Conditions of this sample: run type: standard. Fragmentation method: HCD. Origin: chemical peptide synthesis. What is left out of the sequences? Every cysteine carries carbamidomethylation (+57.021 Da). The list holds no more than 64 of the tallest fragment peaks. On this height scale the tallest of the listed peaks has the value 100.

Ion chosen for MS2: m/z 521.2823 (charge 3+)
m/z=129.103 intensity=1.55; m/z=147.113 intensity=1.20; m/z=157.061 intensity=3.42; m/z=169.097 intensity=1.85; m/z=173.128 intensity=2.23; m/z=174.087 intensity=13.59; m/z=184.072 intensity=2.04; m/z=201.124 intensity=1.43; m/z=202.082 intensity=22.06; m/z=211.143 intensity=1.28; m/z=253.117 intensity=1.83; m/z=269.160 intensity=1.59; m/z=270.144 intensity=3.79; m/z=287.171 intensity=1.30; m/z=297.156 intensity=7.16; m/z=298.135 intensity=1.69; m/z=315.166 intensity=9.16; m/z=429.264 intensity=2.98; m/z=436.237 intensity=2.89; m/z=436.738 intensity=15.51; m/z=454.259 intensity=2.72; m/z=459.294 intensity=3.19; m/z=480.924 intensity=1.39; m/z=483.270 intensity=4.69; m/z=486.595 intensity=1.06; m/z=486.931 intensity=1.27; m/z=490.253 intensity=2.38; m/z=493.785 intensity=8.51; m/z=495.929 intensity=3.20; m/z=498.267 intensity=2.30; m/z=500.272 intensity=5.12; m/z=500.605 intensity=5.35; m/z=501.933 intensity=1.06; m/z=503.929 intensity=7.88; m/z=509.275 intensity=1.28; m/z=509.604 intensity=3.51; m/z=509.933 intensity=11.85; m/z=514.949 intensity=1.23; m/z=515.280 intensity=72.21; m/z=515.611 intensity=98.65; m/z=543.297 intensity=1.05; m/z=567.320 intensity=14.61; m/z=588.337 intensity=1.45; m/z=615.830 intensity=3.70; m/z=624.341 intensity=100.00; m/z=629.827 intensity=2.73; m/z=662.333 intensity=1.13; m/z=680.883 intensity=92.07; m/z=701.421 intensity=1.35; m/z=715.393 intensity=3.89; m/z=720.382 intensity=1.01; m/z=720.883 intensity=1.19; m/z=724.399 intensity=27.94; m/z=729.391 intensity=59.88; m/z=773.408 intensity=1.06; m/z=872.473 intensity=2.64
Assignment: NSINFERLEAQLK
Match confidence: almost certain, 99%
Theoretical neutral mass: 1560.8260 Da
Share of listed intensity explained: 77%
Bond coverage: 10 of 12
Neutral mass: 1560.825 Da
Order taken from the database: A10-L12
Ions assigned: y1-H2O 129.103, y1 147.113, internal-SI-CO 173.128, a2 174.087, b2-H2O 184.072, internal-SI 201.124, b2 202.082, a3 287.171, b3-H2O 297.156, b3 315.166, y7(2+) 429.264, y11(3+) 454.259, y4 459.294, y12(3+) 483.270, y8(2+) 493.785, precursor-H2O(3+) 515.280, precursor-NH3(3+) 515.611, y9(2+) 567.320, y5 588.337, y10-NH3(2+) 615.830, y10(2+) 624.341, y11(2+) 680.883, y6 701.421, y12-H2O(2+) 715.393, y12(2+) 724.399